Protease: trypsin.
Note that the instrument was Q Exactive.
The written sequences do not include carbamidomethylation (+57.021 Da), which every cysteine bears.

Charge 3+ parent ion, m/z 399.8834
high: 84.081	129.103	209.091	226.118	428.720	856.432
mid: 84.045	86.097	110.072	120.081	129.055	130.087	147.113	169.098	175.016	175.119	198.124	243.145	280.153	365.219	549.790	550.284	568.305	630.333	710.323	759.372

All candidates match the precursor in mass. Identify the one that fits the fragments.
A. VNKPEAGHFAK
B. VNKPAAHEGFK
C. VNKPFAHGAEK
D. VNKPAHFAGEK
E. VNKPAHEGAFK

Answer: A

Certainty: 99%
Fragment assignments: y1-H2O = 129.103 | y8 = 856.432 | imm. K-NH3 = 84.081 | y8++ = 428.720 | imm. H = 110.072 | int NK = 243.145 | y10++ = 549.790 | y1 = 147.113 | y1-NH3 = 130.087 | y7 = 759.372 | y5++ = 280.153 | y6 = 630.333 | b5 = 568.305 | y10++ isotope = 550.284 | imm. F = 120.081 | y3 = 365.219 | imm. E-H2O = 84.045